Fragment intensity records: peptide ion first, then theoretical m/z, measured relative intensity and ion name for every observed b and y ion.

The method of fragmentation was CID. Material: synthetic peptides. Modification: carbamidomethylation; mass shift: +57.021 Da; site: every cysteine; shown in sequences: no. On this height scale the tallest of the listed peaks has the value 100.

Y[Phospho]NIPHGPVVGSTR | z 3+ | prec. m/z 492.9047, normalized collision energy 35
175.119 1 y1
260.148 10 y5++
276.167 1 y2
358.080 34 b2
363.199 7 y3
381.652 1 b6++
386.719 2 y8++
420.220 57 y4
430.179 5 b7++
455.249 18 y9++
471.164 62 b3
479.713 21 b8++
503.775 100 y10++
519.289 21 y5
529.247 38 b9++
557.758 7 b10++
560.317 35 y11++
568.217 1 b4
601.274 2 b11++
617.339 4 y12++
618.357 4 y6
651.798 2 b12++
705.276 2 b5
715.410 3 y7
762.297 1 b6
772.431 5 y8
958.418 9 b8

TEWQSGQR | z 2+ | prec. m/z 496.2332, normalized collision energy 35
175.119 3 y1
231.098 40 b2
303.178 2 y2
360.199 13 y3
381.188 55 y6++
417.177 15 b3
445.709 2 y7++
447.231 36 y4
545.235 9 b4
575.290 29 y5
632.267 5 b5
761.369 100 y6
817.348 2 b7

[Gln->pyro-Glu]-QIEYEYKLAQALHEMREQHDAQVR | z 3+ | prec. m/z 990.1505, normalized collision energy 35
354.166 6 b3
473.283 46 y4
517.229 9 b4
561.279 1 b9++
569.789 4 y9++
588.310 3 y5
625.309 2 b10++
635.309 24 y10++
646.272 9 b5
660.827 1 b11++
699.831 10 y11++
725.369 4 y6
768.360 22 y12++
809.335 3 b6
824.902 16 y13++
850.420 2 b14++
853.427 8 y7
860.421 36 y14++
915.940 19 b15++
924.450 37 y15++
937.430 2 b7
959.969 100 y16++
982.470 3 y8
993.991 2 b16++
1016.511 89 y17++
1050.514 13 b8
1058.512 6 b17++
1080.558 57 y18++
1121.551 4 b9
1122.541 8 b18++
1138.571 1 y9
1162.090 55 y19++
1191.071 1 b19++
1226.611 27 y20++
1248.584 64 b20++
1249.610 36 b10
1269.612 2 y10
1284.103 1 b21++
1308.143 3 y21++
1320.647 1 b11
1348.132 2 b22++
1397.666 7 b23++
1398.654 5 y11
1433.731 1 b12
1570.790 2 b13
1699.833 3 b14

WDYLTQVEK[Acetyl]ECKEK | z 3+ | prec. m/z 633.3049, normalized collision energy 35
302.114 7 b2
432.218 3 y6++
465.177 4 b3
496.740 4 y7++
546.274 7 y8++
578.261 1 b4
610.303 14 y9++
660.827 41 y10++
717.369 47 y11++
798.901 100 y12++
856.414 41 y13++
876.401 13 b13++

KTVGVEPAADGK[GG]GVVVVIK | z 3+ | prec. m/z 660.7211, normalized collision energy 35
230.150 3 b2
243.158 2 b5++
260.197 8 y2
329.218 5 b3
356.205 2 b7++
357.250 3 y7++
359.265 17 y3
386.240 1 b4
391.724 2 b8++
427.243 2 b9++
458.334 16 y4
478.319 12 y8++
485.308 27 b5
506.829 56 y9++
513.267 2 b11++
557.402 31 y5
564.343 20 y10++
599.861 12 y11++
614.351 37 b6
634.336 24 b12++
635.380 9 y12++
683.906 45 y13++
711.404 5 b7
712.381 10 b14++
713.492 100 y7
748.428 17 y14++
761.915 14 b15++
782.441 19 b8
797.962 4 y15++
811.449 15 b16++
826.473 20 y16++
853.478 24 b9
860.983 26 b17++
876.007 40 y17++
917.525 37 b18++
926.531 64 y18++
955.630 5 y8
968.505 32 b10
1012.651 8 y9
1025.526 7 b11
1127.678 4 y10
1198.715 2 y11
1366.805 7 y13

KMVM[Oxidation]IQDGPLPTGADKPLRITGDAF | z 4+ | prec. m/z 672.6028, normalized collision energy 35
359.211 1 b3
374.198 3 b6++
431.712 3 b7++
460.222 4 b8++
495.274 1 y9++
506.247 4 b4
508.749 6 b9++
510.219 2 y5
520.279 36 y15+++
557.974 2 y16+++
559.322 2 y10++
565.291 12 b10++
566.957 1 b16+++
590.325 15 y17+++
599.308 2 b17+++
609.332 5 y18+++
613.817 2 b11++
616.835 1 y11++
619.331 7 b5
623.304 1 y6
647.674 1 y19+++
652.354 3 y12++
664.341 7 b12++
680.865 2 y13++
690.360 3 y20+++
728.055 1 y21+++
728.370 3 b14++
731.388 4 y14++
747.389 3 b6
777.067 3 y22+++
779.915 100 y15++
810.090 3 y23+++
817.763 3 b23+++
836.457 9 y16++
841.442 37 b24+++
853.770 2 y24+++
862.416 6 b7
884.983 25 y17++
913.494 8 y18++
919.438 6 b8
971.007 18 y19++
989.541 1 y9
1129.574 4 b10

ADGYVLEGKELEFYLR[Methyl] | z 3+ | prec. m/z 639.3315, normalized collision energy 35
187.071 1 b2
189.135 2 y1
233.145 1 y3++
244.093 2 b3
302.219 9 y2
306.679 5 y4++
371.200 5 y5++
407.156 8 b4
427.742 4 y6++
465.282 39 y3
467.237 2 b9++
492.263 1 y7++
506.225 20 b5
531.759 8 b10++
556.311 9 y8++
584.822 47 y9++
588.301 23 b11++
612.350 73 y4
619.309 16 b6
649.343 25 y10++
652.822 17 b12++
705.885 96 y11++
726.356 21 b13++
741.393 45 y5
748.351 20 b7
755.419 100 y12++
805.373 2 b8
807.888 9 b14++
836.951 10 y13++
854.477 8 y6
864.430 5 b15++
865.462 62 y14++
922.975 8 y15++
933.468 2 b9
983.520 4 y7
1062.510 10 b10
1175.594 8 b11
1304.637 3 b12

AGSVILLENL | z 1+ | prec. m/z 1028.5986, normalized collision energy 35
375.187 1 y3
428.250 9 b5
488.271 6 y4
541.334 40 b6
601.356 31 y5
654.419 66 b7
714.440 21 y6
783.461 100 b8
813.508 4 y7
897.504 84 b9
900.540 3 y8

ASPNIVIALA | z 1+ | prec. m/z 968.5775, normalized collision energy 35
582.325 30 b6
695.409 40 b7
766.446 50 b8
810.508 20 y8
879.530 100 b9
897.540 20 y9

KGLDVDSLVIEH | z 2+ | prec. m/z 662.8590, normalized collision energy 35
285.119 15 y2
299.208 3 b3
398.203 20 y3
406.711 1 y7++
414.235 15 b4
464.261 3 b9++
497.272 11 y4
513.303 7 b5
570.301 5 y10++
585.324 2 b11++
598.812 12 y11++
610.356 7 y5
628.330 22 b6
697.388 21 y6
715.362 3 b7
812.415 18 y7
828.446 17 b8
911.483 24 y8
927.515 54 b9
1026.510 8 y9
1040.599 59 b10
1139.594 6 y10
1169.641 100 b11
1196.616 25 y11

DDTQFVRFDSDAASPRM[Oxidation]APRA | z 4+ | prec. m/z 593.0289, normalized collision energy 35
231.061 6 b2
332.109 5 b3
407.721 2 y7++
414.246 2 y4
415.872 2 y12+++
431.706 6 b7++
451.237 7 y8++
454.214 1 y13+++
460.167 3 b4
486.756 18 y9++
503.237 3 y14+++
522.274 20 y10++
555.271 91 y15+++
561.281 3 y5
562.754 8 b9++
579.788 15 y11++
606.270 5 b10++
607.236 8 b5
623.304 41 y12++
637.316 80 y17+++
663.784 5 b11++
680.002 20 y18+++
680.817 67 y13++
699.302 5 b12++
706.304 8 b6
708.653 15 b19+++
713.685 100 y19+++
734.821 3 b13++
752.027 5 y20+++
754.352 19 y14++
760.687 3 b20+++
862.405 3 b7

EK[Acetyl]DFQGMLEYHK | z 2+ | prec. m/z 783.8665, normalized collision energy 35
284.172 10 y2
300.155 7 b2
374.169 1 b6++
415.182 6 b3
447.235 26 y3
503.245 2 y8++
562.251 5 b4
576.278 43 y4
634.292 15 y10++
642.284 2 b10++
689.362 35 y5
690.309 14 b5
710.814 7 b11++
719.345 72 y11++
747.331 9 b6
820.402 12 y6
877.424 100 y7
878.371 26 b7
991.455 8 b8
1005.482 23 y8
1120.498 15 b9
1152.551 39 y9
1267.578 44 y10
1283.561 6 b10
1420.620 11 b11
1437.683 1 y11